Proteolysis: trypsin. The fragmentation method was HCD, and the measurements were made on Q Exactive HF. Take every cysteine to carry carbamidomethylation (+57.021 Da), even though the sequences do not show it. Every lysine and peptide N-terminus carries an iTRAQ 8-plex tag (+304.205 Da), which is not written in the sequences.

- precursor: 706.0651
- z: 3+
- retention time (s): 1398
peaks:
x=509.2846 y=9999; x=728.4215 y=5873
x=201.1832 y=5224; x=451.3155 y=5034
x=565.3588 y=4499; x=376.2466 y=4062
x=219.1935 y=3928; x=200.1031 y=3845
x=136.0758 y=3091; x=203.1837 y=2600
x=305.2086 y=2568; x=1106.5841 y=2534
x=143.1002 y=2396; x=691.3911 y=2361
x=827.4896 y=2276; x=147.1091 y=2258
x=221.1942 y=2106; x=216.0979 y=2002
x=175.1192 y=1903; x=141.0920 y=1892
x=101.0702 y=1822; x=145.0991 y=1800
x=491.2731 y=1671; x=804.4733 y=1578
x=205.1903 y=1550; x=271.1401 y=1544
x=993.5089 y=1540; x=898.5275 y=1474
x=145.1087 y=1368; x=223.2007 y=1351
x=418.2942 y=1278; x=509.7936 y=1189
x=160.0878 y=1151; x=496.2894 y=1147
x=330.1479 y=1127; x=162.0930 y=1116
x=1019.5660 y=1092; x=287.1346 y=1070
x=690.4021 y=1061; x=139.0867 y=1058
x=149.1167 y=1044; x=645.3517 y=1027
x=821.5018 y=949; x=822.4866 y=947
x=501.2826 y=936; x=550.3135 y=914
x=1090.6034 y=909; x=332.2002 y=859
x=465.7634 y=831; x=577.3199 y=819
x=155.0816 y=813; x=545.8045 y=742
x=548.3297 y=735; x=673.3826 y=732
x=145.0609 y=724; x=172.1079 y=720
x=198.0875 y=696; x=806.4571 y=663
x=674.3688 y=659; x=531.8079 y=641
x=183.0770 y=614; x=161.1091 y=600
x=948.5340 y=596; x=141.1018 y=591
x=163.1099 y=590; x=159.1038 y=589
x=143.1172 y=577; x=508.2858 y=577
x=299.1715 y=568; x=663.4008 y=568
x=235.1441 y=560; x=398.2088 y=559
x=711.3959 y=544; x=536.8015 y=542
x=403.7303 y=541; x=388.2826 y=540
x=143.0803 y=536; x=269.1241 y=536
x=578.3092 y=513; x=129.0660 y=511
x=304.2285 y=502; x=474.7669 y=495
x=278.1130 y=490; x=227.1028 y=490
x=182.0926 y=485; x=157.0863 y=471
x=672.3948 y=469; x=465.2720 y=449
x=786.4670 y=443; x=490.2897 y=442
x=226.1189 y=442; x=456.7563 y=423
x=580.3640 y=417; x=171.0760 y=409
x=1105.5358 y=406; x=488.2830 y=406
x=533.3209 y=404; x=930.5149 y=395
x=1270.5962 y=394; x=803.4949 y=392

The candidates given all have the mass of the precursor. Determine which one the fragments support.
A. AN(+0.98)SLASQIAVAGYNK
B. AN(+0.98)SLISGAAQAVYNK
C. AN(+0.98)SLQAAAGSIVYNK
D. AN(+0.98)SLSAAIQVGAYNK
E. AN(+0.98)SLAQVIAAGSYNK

B = AN(+0.98)SLISGAAQAVYNK. In terms of matched b and y ions, the counts are 8 for A, 13 for B, 8 for C, 7 for D and 7 for E.

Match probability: 0.98
Matched peaks: 101.07 -> imm. Q | 136.08 -> imm. Y | 198.09 -> int(SGA-H2O) | 200.10 -> int(GAA) | 216.10 -> int(SGA) | 271.14 -> int(AAQ) | 287.13 -> int(SGAA) | 299.17 -> int(QAV) | 376.25 -> b1 | 451.32 -> y1 | 491.27 -> b2 | 548.33 -> y2-NH3 | 550.31 -> a3 | 565.36 -> y2 | 578.31 -> b3 | 673.38 -> b4-H2O | 674.37 -> b4-NH3 | 691.39 -> b4 | 711.40 -> y3-NH3 | 728.42 -> y3 | 786.47 -> b5-H2O | 804.47 -> b5 | 827.49 -> y4 | 898.53 -> y5 | 930.51 -> b7-H2O | 948.53 -> b7 | 1019.57 -> b8 | 1090.60 -> b9